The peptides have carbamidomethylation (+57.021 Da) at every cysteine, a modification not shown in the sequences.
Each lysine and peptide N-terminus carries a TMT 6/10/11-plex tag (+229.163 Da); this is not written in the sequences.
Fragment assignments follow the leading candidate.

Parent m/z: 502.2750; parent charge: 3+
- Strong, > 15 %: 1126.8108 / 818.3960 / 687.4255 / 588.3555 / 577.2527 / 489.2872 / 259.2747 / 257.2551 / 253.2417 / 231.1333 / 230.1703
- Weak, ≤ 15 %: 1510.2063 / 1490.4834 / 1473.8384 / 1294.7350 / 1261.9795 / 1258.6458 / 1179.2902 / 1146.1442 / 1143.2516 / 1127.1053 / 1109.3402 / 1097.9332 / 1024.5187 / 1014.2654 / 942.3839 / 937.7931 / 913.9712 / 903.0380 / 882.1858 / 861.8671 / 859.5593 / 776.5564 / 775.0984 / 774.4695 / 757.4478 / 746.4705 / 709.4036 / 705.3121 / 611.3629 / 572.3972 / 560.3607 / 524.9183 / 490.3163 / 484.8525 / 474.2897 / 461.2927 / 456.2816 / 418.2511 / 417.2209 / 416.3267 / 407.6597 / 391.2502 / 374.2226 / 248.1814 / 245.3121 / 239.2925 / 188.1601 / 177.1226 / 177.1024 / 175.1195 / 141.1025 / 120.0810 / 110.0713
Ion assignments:
* 175.12 = y1
* 417.22 = y4
* 577.25 = y5
* 705.31 = y6
* 818.40 = y7
* 418.25 = b2
* 489.29 = b3
* 588.36 = b4
* 687.43 = b5
* 461.29 = a3
* 560.36 = a4
* 230.17 = cleaved tag
Proposed peptides:
#1 STAVVLQCAGNR 99%
PTMs: only the fixed ones; Monoisotopic mass: 1503.8031 Da; Precursor mass error: +0.1 ppm; Explained intensity: 30%; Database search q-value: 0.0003; From protein: Sulfite oxidase (MGAL_10B073929, A0A8B6CNQ4); Residues: 295-306; Neutral mass: 1503.803 Da; Stretches of unproven order: S1-T2, A9-N11

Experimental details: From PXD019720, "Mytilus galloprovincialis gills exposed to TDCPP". Sample source (organism): Mytilus galloprovincialis. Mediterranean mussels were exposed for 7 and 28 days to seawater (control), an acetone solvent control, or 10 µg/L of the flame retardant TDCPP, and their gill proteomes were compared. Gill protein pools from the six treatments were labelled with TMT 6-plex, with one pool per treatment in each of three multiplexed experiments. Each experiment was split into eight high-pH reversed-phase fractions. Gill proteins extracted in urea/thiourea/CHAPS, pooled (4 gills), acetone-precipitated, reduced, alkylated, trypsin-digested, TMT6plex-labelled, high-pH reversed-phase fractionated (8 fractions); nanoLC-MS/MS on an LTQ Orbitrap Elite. Sample conditions: run type: fraction series; material: gills; mixed conditions: control, solvent control (acetone) and TDCPP 10 µg/L at 7 and 28 days; extract: high pH reversed-phase peptide fraction; fraction: fraction 6. Cleaved with trypsin. MS used: LTQ Orbitrap Elite.